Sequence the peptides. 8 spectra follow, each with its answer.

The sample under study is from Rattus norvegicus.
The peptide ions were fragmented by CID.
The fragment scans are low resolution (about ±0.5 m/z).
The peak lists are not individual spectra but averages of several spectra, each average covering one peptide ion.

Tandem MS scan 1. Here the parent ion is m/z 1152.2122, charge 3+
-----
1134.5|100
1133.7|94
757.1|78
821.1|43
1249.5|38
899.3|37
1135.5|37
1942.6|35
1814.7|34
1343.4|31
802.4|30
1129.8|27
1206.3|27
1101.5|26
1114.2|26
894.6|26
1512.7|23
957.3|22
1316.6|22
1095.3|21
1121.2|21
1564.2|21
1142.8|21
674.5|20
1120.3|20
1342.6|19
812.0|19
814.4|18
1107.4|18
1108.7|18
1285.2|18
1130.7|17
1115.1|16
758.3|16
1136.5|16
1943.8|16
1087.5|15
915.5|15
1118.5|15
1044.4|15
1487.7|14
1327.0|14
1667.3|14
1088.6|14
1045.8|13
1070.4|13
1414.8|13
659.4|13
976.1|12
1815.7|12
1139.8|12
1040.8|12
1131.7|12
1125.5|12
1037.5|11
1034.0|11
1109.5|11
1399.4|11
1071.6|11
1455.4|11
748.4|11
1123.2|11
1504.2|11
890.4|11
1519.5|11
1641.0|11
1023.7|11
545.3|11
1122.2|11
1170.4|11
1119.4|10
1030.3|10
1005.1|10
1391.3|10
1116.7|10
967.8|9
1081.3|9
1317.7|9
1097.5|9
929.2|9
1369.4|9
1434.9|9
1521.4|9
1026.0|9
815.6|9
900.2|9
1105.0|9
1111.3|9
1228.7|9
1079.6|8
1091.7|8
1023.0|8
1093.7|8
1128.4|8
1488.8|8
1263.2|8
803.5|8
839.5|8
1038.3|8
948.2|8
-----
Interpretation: DLVGSDALDASALM(+15.99)EYFQPVSQWLQEQNQR, very strong, 99%
PTMs: oxidation on M14
Theoretical neutral mass: 3453.6147 Da
Source protein: Angiotensin-converting enzyme (Ace, P47820)
Protein positions: 593-622
Peak labels:
  545.3 y4
  757.1 y12^2+
  802.4 y6
  803.5 y6 iso1
  821.1 y13^2+
  894.6 y14^2+
  899.3 b17-18^2+
  915.5 y7
  957.3 b10
  976.1 y15^2+
  1040.8 y16^2+
  1044.4 b11
  1097.5 b12-18
  1101.5 y8
  1114.2 y17^2+
  1170.4 y18^2+
  1206.3 y19^2+
  1228.7 b13
  1249.5 y20^2+
  1285.2 y21^2+
  1316.6 y10
  1317.7 y10 iso1
  1327.0 b24^2+
  1342.6 y22^2+
  1391.3 b25^2+
  1399.4 y23^2+
  1434.9 y24^2+
  1512.7 y12
  1564.2 y27^2+
  1641.0 b29^2+ or y13
  1814.7 b17
  1815.7 b17 iso1
  1942.6 b18

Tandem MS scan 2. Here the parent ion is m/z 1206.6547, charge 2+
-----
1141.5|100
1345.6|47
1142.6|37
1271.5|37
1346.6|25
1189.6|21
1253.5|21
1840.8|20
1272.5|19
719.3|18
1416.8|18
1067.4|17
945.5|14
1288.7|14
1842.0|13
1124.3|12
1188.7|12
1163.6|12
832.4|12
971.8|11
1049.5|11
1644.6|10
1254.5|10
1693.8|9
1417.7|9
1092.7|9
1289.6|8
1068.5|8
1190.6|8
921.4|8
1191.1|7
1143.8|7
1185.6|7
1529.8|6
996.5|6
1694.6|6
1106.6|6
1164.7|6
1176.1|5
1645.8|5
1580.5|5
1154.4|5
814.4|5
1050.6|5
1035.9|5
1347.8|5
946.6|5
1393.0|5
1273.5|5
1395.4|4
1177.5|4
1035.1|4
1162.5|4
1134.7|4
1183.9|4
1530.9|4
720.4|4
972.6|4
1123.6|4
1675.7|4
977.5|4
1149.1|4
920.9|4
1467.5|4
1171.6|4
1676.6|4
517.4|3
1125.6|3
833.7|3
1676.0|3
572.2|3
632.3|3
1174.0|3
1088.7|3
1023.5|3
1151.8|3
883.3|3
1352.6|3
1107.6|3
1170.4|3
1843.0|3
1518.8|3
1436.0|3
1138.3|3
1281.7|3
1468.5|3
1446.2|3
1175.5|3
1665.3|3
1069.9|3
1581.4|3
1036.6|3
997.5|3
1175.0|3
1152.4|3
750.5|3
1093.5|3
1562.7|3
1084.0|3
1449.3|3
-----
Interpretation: DILETPVDLAGFPVLLSDTAGLR, very strong, 99%
PTMs: none
Theoretical neutral mass: 2411.2948 Da
Source protein: 5-taurinomethyluridine-[tRNA] synthase subunit GTPB3, mitochondrial (Gtpbp3, Q5PQQ1)
Protein positions: 286-308
Peak labels:
  572.2 b5
  632.3 y6
  719.3 y7
  720.4 y7 iso1
  832.4 y8
  883.3 b8
  945.5 y9
  946.6 y9 iso1
  971.8 y19^2+
  996.5 b9
  997.5 b9 iso1
  1049.5 b10-18
  1050.6 b10-18 iso1
  1067.4 b10
  1068.5 b10 iso1
  1092.7 y21^2+
  1123.6 y11-18
  1124.3 b11
  1141.5 y11
  1142.6 y11 iso1
  1253.5 b12-18
  1254.5 b12-18 iso1
  1271.5 b12
  1272.5 b12 iso1
  1288.7 y12
  1289.6 y12 iso1
  1345.6 y13
  1346.6 y13 iso1
  1416.8 y14
  1417.7 y14 iso1
  1467.5 b14
  1468.5 b14 iso1
  1529.8 y15
  1530.9 y15 iso1
  1562.7 b15-18
  1644.6 y16
  1675.7 b16-18
  1693.8 b16
  1840.8 y18
  1842.0 y18 iso1

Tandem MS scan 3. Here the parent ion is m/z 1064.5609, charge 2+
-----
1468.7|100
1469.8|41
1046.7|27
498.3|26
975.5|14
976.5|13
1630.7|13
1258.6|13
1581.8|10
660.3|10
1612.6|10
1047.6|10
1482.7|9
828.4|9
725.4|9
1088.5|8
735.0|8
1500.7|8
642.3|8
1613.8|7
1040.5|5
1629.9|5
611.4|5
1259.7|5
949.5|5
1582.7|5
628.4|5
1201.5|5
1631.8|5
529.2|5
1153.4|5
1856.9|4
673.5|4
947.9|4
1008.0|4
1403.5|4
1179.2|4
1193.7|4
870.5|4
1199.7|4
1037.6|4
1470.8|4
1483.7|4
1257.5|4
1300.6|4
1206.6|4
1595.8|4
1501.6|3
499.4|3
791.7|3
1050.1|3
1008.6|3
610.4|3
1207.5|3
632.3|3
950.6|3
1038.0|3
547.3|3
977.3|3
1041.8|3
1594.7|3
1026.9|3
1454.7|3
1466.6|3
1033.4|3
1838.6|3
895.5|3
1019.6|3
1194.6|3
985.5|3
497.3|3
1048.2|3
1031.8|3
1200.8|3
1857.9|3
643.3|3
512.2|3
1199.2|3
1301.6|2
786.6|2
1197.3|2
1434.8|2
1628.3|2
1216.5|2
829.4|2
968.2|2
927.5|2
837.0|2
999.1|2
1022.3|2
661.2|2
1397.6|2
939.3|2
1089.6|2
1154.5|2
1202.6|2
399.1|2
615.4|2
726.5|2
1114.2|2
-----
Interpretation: E(-18.01)TERNYSLIDKHLTLSAR, strong, 90%
PTMs: cyclisation to pyroglutamate on E1
Theoretical neutral mass: 2127.1073 Da
Peak labels:
  498.3 b4
  499.4 b4 iso1
  529.2 y5-18
  547.3 y5
  642.3 y6-18
  660.3 y6
  661.2 y6 iso1
  735.0 b12^2+
  975.5 b8
  1040.5 y9
  1088.5 b9
  1089.6 b9 iso1
  1468.7 b12
  1469.8 b12 iso1
  1581.8 b13
  1582.7 b13 iso1
  1630.7 y14
  1631.8 y14 iso1

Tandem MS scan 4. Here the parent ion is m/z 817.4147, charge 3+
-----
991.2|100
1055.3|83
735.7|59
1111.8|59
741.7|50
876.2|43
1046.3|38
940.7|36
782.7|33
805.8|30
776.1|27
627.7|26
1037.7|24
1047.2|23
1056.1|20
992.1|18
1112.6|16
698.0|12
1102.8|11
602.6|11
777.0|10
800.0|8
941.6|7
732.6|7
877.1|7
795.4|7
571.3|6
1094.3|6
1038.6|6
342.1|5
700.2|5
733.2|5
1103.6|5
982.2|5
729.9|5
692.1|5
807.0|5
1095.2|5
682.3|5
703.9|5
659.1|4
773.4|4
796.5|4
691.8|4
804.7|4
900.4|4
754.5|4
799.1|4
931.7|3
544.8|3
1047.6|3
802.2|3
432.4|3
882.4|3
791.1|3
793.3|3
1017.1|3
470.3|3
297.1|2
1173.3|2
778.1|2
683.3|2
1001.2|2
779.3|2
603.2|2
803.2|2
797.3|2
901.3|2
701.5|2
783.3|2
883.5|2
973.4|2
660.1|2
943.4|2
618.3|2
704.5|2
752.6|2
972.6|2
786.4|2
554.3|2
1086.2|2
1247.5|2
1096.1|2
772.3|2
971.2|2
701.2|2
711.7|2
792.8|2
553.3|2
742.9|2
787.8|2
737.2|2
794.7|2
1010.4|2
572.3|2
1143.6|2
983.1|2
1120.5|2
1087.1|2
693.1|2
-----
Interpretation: DLLQTELSSFLDVQKDADAVDK, very strong, 99%
PTMs: none
Theoretical neutral mass: 2449.2224 Da
Source protein: Protein S100-A1 (S100a1, P35467)
Protein positions: 36-57
Peak labels:
  342.1 b3
  470.3 b4
  571.3 b5
  572.3 b5 iso1
  602.6 y11^2+
  627.7 y17^3+
  732.6 y13^2+
  733.2 y7
  741.7 y20^3+
  776.1 y14^2+
  876.2 y16^2+
  900.4 b8
  901.3 b8 iso1
  940.7 y17^2+
  991.2 y18^2+
  1055.3 y19^2+
  1102.8 y20-18^2+
  1111.8 y20^2+

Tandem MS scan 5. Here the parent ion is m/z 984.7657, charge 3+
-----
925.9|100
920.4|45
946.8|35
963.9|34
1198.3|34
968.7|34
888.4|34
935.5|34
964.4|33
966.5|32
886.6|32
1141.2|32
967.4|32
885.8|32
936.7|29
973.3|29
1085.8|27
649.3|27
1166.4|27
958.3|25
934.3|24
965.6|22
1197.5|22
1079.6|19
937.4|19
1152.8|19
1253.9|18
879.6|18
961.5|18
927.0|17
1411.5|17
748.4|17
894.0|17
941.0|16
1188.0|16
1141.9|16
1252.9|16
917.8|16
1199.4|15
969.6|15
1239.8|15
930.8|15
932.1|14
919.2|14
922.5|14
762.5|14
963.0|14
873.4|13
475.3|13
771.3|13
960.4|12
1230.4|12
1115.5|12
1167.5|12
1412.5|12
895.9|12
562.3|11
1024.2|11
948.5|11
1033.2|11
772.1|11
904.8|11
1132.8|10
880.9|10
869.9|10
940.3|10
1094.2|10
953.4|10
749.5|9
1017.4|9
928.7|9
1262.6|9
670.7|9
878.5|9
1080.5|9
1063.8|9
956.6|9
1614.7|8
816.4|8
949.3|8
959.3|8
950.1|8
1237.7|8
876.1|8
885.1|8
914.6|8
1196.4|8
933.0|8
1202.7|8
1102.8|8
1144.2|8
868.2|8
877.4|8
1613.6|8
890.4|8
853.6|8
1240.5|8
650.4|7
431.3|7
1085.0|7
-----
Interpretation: DSDLQLSEEKGHSDSSASDSEVSSPSSGK, very strong, 99%
PTMs: none
Theoretical neutral mass: 2951.2752 Da
Peak labels:
  431.3 b4
  475.3 y5
  562.3 y6
  649.3 y7
  650.4 y7 iso1
  748.4 y8
  749.5 y8 iso1
  762.5 b14-18^2+
  771.3 b14^2+
  876.1 y18^2+
  877.4 y9
  888.4 b8
  894.0 b17^2+
  937.4 b18^2+
  946.8 y28^3+
  964.4 y10
  965.6 y10 iso1
  968.7 y20^2+
  1017.4 b9
  1033.2 y21^2+
  1079.6 y11
  1080.5 y11 iso1
  1102.8 b21^2+
  1141.2 y23^2+
  1152.8 b22^2+
  1166.4 y12
  1167.5 y12 iso1
  1196.4 b23^2+
  1197.5 y24^2+
  1202.7 b11
  1239.8 b24^2+
  1613.6 y17
  1614.7 y17 iso1

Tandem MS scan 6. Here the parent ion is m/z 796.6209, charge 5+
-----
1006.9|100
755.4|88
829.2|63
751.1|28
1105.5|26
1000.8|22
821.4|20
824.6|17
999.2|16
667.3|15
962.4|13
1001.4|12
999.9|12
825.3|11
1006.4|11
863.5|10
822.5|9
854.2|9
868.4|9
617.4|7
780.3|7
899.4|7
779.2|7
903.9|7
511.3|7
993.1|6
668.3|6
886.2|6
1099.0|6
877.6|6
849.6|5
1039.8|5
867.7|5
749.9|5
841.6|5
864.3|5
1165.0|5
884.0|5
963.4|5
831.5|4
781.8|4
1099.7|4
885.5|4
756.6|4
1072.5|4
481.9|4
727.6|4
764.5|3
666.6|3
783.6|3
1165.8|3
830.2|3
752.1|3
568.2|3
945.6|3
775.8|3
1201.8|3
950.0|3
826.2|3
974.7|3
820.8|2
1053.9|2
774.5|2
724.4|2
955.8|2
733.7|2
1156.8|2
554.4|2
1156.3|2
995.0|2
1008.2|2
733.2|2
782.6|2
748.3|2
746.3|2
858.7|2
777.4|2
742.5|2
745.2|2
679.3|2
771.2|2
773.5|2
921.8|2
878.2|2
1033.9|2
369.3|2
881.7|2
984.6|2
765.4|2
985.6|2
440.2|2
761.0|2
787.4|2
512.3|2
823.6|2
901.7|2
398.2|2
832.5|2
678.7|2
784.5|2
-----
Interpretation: AIAIAAGVPVVPGTNSPINSLHEAHEFSNTYGFPIIFK, very strong, 98%
PTMs: none
Theoretical neutral mass: 3978.0680 Da
Source protein: Pyruvate carboxylase, mitochondrial (Pc, P52873)
Protein positions: 157-194
Peak labels:
  440.2 b5
  511.3 b6
  512.3 b6 iso1
  568.2 b7
  617.4 y5
  667.3 b8
  668.3 b8 iso1
  821.4 y7
  822.5 y7 iso1
  863.5 b10
  962.4 b11
  963.4 b11 iso1
  999.2 b30^3+
  1006.9 y27^3+

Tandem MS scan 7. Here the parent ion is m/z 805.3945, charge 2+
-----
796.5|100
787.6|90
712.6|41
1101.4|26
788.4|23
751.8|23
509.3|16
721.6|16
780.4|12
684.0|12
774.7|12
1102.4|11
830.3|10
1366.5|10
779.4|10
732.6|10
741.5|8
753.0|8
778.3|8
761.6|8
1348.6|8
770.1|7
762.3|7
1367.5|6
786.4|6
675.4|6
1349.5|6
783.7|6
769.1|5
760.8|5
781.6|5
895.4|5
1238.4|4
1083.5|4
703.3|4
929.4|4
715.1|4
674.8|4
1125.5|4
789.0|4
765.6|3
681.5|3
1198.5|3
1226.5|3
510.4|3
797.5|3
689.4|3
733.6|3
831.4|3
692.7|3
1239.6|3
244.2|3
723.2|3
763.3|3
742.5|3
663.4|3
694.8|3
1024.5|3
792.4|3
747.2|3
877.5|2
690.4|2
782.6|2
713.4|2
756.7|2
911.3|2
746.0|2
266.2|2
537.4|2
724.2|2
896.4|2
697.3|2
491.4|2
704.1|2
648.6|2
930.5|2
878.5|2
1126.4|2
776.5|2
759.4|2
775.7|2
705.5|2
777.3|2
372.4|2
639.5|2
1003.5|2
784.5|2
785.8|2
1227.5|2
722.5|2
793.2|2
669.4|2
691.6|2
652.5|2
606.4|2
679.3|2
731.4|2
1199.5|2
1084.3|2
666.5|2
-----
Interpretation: APGSATTEDVGDHKPK, very strong, 99%
PTMs: none
Theoretical neutral mass: 1608.7744 Da
Source protein: Na(+)/H(+) exchange regulatory cofactor NHE-RF3 (Pdzk1, Q9JJ40)
Protein positions: 362-377
Peak labels:
  244.2 y2
  509.3 y4
  510.4 y4 iso1
  663.4 y6-18
  684.0 b14^2+ or y13-18^2+
  712.6 y14-18^2+
  721.6 y14^2+
  732.6 b15^2+
  762.3 y7-18
  780.4 y7
  781.6 y7 iso1
  796.5 prec-18^2+
  830.3 b9
  831.4 b9 iso1
  877.5 y8-18
  895.4 y8
  896.4 y8 iso1
  911.3 b10-18
  929.4 b10
  930.5 b10 iso1
  1024.5 y9
  1083.5 b12-18
  1084.3 b12-18 iso1
  1101.4 b12
  1102.4 b12 iso1
  1125.5 y10
  1126.4 y10 iso1
  1226.5 y11
  1227.5 y11 iso1
  1238.4 b13
  1239.6 b13 iso1
  1348.6 b14-18
  1366.5 b14

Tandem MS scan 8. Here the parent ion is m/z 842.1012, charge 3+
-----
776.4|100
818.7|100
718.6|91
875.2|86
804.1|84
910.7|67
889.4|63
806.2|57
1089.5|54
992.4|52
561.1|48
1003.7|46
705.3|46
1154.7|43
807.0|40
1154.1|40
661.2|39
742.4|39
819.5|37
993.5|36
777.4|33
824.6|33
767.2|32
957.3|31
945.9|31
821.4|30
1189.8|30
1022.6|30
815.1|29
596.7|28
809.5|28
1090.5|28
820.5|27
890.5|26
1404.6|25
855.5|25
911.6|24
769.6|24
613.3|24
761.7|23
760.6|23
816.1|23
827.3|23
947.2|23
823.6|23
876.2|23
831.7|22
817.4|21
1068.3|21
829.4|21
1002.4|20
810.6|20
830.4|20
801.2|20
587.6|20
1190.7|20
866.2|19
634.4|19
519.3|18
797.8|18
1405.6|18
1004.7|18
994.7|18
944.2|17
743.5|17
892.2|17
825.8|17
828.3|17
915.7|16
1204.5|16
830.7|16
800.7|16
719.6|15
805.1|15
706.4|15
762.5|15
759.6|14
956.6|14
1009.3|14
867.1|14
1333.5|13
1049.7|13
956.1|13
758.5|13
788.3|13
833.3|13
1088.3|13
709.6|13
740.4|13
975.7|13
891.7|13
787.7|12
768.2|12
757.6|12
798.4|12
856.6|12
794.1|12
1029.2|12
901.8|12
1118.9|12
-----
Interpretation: DRVLEELHKAEDSLLAADETAAK, very strong, 99%
PTMs: none
Theoretical neutral mass: 2523.2817 Da
Peak labels:
  519.3 y5
  561.1 b9^2+
  613.3 b5
  634.4 y6
  661.2 b11^2+
  705.3 y7
  706.4 y7 iso1
  718.6 b12^2+
  742.4 b6
  743.5 b6 iso1
  767.2 y15^2+
  776.4 y8
  777.4 y8 iso1
  804.1 y22^3+
  818.7 b14^2+
  855.5 b7
  856.6 b7 iso1
  875.2 b15^2+
  889.4 y9
  890.5 y9 iso1
  892.2 y17^2+
  910.7 b16^2+
  945.9 b17^2+
  956.6 y18^2+
  992.4 b8
  993.5 b8 iso1
  1002.4 y10
  1003.7 b18^2+
  1089.5 y11
  1090.5 y11 iso1
  1154.1 b21^2+
  1189.8 b22^2+
  1204.5 y12
  1333.5 y13
  1404.6 y14
  1405.6 y14 iso1